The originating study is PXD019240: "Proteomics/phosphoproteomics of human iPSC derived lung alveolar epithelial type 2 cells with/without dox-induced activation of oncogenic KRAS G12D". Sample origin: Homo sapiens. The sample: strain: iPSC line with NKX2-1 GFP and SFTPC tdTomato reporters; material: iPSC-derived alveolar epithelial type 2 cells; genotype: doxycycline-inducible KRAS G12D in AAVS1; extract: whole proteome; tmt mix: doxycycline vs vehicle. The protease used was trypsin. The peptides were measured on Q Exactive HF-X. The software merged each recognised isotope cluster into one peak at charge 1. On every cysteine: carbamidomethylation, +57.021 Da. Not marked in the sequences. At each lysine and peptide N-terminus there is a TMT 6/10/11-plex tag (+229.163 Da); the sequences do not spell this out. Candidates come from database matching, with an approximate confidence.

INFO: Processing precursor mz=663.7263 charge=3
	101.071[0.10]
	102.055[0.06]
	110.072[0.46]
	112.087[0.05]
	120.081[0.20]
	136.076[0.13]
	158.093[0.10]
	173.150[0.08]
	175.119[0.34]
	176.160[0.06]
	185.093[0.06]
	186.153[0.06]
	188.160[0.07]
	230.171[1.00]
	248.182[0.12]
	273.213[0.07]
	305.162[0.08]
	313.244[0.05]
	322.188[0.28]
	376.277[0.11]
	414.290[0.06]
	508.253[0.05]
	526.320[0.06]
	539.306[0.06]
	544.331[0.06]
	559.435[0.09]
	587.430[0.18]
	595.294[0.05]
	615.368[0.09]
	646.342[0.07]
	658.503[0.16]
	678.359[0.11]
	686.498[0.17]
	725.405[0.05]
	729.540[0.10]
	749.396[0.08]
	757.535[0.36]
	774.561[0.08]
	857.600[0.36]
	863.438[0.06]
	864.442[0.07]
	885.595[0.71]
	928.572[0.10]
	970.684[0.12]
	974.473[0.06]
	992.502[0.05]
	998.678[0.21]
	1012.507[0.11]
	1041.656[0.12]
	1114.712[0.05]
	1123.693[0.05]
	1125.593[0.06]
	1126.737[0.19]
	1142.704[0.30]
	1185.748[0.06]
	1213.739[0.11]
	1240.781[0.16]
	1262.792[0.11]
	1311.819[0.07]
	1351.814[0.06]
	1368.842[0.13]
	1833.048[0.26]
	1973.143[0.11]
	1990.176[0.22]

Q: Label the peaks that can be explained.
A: [(175.119, "y1"), (322.188, "y2"), (508.253, "y4"), (678.359, "y6"), (749.396, "y7"), (863.438, "y8"), (587.430, "b1"), (686.498, "b2"), (757.535, "b3"), (885.595, "b4"), (998.678, "b5"), (1126.737, "b6"), (1240.781, "b7"), (1311.819, "b8"), (1368.842, "b9"), (158.093, "y1-NH3"), (305.162, "y2-NH3"), (974.473, "y9-NH3"), (1351.814, "b9-NH3"), (559.435, "a1"), (658.503, "a2"), (729.540, "a3"), (857.600, "a4"), (970.684, "a5"), (101.071, "Q immonium"), (102.055, "E immonium"), (112.087, "R-NH3 immonium"), (120.081, "F immonium"), (230.171, "whole tag")]

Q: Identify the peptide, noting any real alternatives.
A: KVAQIQNAGLGEFR
How sure: 99%

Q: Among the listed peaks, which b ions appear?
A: b1, b2, b3, b4, b5, b6, b7, b8 and b9.

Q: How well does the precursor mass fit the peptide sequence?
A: The expected m/z is 663.7264, making the error -0.1 ppm.

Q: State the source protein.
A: Pre-mRNA-splicing factor ISY1 homolog (ISY1, Q9ULR0), residues 56 to 69.

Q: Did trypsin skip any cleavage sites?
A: It contains 1, located after K1.